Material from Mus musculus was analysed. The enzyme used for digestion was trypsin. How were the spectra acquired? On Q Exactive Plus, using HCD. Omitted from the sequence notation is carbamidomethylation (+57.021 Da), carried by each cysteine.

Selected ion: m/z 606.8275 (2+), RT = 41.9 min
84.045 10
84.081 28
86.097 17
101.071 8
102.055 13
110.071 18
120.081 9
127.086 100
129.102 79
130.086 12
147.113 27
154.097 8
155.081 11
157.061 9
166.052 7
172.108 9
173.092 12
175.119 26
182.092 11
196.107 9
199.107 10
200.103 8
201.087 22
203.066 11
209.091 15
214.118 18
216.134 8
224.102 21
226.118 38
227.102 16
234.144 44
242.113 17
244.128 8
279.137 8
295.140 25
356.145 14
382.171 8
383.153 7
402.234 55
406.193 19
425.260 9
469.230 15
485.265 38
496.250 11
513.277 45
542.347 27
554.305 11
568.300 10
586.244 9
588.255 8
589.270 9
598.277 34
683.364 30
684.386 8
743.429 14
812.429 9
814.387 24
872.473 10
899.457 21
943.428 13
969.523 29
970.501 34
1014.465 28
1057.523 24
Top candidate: DKPEEIVPASK
Assignment confidence: 99%
Monoisotopic mass: 1211.6398 Da
Error: +0.6 ppm
Matched intensity: 38%
Bonds covered: 6 of 10
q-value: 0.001
Source protein: SH3 and multiple ankyrin repeat domains protein 2 (Shank2, Q80Z38)
Position in protein: 395-405
Protein's organism: Mus musculus
Identified fragments: 129.102 -> y1-H2O; 402.234 -> y4; 234.144 -> y2; 226.118 -> b2-H2O; 485.265 -> y9++; 969.523 -> y9; 84.081 -> Imm-K-NH3; 147.113 -> y1; 86.097 -> Imm-L/I; 227.102 -> b2-NH3; 469.230 -> internal PEEI; 743.429 -> y7; 356.145 -> internal PEE; 102.055 -> Imm-E; 130.086 -> y1-NH3; 84.045 -> Imm-E-H2O; 568.300 -> internal PEEIV; 872.473 -> y8; 216.134 -> a2; 244.128 -> b2